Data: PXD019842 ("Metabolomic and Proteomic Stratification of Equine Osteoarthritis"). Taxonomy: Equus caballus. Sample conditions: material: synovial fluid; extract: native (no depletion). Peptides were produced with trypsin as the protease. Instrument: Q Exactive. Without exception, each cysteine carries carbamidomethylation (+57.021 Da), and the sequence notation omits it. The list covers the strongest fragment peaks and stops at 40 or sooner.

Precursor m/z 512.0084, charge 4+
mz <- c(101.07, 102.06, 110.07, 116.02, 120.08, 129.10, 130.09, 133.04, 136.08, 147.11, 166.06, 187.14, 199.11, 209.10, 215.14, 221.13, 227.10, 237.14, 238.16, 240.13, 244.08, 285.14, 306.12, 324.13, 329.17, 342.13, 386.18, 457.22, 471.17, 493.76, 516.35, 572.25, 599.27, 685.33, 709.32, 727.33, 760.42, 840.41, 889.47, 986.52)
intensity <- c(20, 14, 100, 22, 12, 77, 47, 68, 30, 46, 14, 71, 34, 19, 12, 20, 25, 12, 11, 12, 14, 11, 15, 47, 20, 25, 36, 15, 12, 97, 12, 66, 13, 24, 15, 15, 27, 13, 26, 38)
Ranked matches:
1. TFHADICTLPEDEKQIK, almost certain, 99%
Modifications: only the fixed ones; Formula: C89H141N23O30S; Monoisotopic mass: 2043.9935 Da; Error: +5.3 ppm; Explained intensity: 85%; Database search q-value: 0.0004; Species: Equus caballus; Observed mass: 2044.004 Da; Residues the ladder does not order: T1-H3, C7-L9, D12-E13, K14-I16
What each peak is: 110.07 = Imm-H | 493.76 = y8(2+) | 129.10 = y1-H2O | 187.14 = TL-CO internal | 133.04 = Imm-C(cam) | 572.25 = b5 | 324.13 = HAD internal | 130.09 = y1-NH3 | 147.11 = y1 | 986.52 = y8 | 386.18 = b3 | 199.11 = PE-CO internal | 760.42 = y6 | 889.47 = y7 | 342.13 = PED internal | 227.10 = PE internal | 685.33 = b6 | 221.13 = a2 | 101.07 = Imm-Q | 209.10 = HA internal | 727.33 = PEDEKQ internal | 457.22 = b4 | 102.06 = Imm-E | 599.27 = PEDEK internal | 120.08 = Imm-F | 215.14 = TL internal | 471.17 = PEDE internal | 516.35 = y4 | 285.14 = FH internal